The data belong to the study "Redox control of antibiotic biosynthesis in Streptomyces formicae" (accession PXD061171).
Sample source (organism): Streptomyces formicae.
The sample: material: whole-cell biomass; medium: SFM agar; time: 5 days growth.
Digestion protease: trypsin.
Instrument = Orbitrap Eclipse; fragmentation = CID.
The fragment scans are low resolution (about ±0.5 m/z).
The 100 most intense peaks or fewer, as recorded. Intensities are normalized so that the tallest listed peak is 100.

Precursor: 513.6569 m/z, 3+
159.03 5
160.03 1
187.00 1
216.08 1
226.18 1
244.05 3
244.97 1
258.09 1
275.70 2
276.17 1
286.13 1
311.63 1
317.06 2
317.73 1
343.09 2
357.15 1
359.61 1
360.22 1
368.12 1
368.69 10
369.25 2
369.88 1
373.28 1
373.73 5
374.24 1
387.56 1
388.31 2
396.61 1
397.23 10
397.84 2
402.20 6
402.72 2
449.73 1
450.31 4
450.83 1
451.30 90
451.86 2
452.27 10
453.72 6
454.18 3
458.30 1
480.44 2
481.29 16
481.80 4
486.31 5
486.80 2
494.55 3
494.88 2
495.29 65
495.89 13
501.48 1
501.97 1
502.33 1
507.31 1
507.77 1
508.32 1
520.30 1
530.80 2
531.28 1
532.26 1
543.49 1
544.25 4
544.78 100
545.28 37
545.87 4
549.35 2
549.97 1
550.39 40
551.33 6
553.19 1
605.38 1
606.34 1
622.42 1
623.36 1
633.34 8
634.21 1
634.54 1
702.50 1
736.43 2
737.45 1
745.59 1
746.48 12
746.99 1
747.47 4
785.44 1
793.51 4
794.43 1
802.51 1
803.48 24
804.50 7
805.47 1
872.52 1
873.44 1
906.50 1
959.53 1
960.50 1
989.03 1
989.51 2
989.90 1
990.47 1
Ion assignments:
451.30  y1 +K[TMTpro]
550.39  y2 +V
368.69  y3 2+ +W
793.51  y4 +G
397.23  y4 2+
453.72  y5 2+ +I
633.34  b3 +[TMTpro]-NTI
746.48  b4 +I
373.73  b4 2+
803.48  b5 +G
402.20  b5 2+
989.51  b6 +W
495.29  b6 2+
544.78  b7 2+ +V
486.31  b6-H2O 2+
159.03  W immonium
551.33  y2 13C
634.21  b3 13C
794.43  y4 13C
804.50  b5 13C
Possible identities:
1. [TMTpro]-NTIIGWVK[TMTpro] - 0.99
Modified residues: a TMTpro tag on the N-terminus and a TMTpro tag on K8; Theoretical neutral mass: 1537.9477 Da; Precursor error: +0.7 ppm; Bond coverage: 5 of 7; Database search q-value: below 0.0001; From protein: 2',3'-cyclic-nucleotide 2'-phosphodiesterase (KY5_1974, A0A291Q5V7); Organism: Streptomyces formicae